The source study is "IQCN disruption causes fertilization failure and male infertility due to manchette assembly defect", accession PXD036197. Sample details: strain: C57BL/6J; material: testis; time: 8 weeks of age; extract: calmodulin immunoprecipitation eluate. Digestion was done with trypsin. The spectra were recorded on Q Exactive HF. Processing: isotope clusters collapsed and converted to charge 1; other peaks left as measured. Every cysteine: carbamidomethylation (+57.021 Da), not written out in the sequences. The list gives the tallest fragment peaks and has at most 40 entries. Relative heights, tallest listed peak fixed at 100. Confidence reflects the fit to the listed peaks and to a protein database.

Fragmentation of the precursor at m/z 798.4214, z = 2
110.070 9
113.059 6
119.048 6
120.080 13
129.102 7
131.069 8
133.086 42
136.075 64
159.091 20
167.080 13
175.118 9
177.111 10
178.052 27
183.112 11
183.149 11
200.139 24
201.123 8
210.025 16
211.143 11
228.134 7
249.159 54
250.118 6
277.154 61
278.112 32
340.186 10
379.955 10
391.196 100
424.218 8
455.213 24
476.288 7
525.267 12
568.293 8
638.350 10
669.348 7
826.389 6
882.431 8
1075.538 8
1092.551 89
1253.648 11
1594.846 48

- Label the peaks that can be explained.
  129.102: y1-H2O, 136.075: Y immonium, 183.149: internal-IP-CO, 200.139: internal-NI-CO, 211.143: internal-IP, 228.134: internal-NI, 249.159: a2, 250.118: internal-YN-CO, 277.154: b2, 278.112: internal-YN, 340.186: internal-PLE, 391.196: b3, 424.218: y3, 455.213: internal-PLED, 525.267: y4, 568.293: internal-PLEDL, 638.350: y5, 669.348: internal-PLEDLT, 1092.551: y9

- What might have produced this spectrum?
  IYNIPLEDLTNYK - very strong

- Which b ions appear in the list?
  b2 and b3.